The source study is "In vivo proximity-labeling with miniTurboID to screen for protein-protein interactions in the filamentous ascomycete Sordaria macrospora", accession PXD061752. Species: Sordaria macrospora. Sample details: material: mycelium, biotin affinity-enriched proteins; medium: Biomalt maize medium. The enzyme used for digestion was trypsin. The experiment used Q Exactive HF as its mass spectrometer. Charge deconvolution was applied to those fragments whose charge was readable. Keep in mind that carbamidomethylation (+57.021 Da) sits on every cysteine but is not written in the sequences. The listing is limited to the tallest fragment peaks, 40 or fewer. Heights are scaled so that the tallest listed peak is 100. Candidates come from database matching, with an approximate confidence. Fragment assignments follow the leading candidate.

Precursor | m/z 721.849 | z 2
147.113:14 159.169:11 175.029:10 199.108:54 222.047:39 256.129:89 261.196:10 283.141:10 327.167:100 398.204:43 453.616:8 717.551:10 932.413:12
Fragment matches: {"147.113": "y1 +K", "932.413": "y8", "199.108": "b2 +[+27.9949]-VA", "256.129": "b3 +G", "327.167": "b4 +A", "398.204": "b5 +A"}
Ranked matches:
1) [+27.9949]-VAGAAISSHMDIDK	40%